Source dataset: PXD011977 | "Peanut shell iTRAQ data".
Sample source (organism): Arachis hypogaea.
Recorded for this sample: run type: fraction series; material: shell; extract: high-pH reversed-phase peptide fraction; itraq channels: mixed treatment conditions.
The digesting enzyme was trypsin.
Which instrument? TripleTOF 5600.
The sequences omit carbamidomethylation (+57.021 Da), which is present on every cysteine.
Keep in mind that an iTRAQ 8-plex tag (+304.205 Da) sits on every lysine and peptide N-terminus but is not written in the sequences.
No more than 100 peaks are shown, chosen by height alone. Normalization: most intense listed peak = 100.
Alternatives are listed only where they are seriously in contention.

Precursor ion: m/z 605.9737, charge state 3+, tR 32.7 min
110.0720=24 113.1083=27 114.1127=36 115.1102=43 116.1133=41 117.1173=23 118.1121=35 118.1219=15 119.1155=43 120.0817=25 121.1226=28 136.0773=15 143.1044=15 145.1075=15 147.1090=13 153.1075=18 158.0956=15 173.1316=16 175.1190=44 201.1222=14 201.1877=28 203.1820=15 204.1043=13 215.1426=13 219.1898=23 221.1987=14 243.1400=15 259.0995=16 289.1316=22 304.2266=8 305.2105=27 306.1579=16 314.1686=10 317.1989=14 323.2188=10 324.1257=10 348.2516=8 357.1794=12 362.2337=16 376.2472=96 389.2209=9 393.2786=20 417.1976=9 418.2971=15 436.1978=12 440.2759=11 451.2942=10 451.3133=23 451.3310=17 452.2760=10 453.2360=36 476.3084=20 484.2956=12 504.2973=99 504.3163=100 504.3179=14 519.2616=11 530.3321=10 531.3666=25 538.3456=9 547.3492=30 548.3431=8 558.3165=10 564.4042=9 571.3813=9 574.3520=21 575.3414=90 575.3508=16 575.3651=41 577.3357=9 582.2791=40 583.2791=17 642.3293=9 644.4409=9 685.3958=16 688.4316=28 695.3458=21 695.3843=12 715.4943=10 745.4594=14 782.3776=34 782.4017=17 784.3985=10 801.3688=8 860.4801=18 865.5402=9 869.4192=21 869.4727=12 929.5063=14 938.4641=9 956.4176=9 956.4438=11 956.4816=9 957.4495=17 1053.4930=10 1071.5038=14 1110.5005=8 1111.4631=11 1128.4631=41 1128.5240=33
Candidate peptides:
1. AQALGDSSSLEFMR 99%
Calculated mass: 1814.9140 Da
Precursor mass error: -8.1 ppm
Matched intensity: 51%
Precursor neutral mass: 1814.899 Da
Order taken from the database: none
Peak assignments:
b2: 504.32
b1: 376.25
b3: 575.34
y1: 175.12
reporter: 119.12
reporter: 115.11
reporter: 116.11
y4: 582.28
reporter: 114.11
y3: 453.24
reporter: 118.11
y6: 782.38
a3: 547.35
reporter: 121.12
b4: 688.43
reporter: 113.11
whole tag: 305.21
reporter: 117.12
y2-NH3: 289.13
y7: 869.42
y5: 695.35
a2: 476.31
b6: 860.48
y4 isotope: 583.28
y2: 306.16
reporter: 118.12
y1-NH3: 158.10
b7-H2O: 929.51
b5: 745.46
y3-NH3: 436.20
int(ALGD): 357.18
y8: 956.44
y10-NH3: 1111.46
b3-NH3: 558.32
int(SSLE): 417.20
a1: 348.25
y10-H2O: 1110.50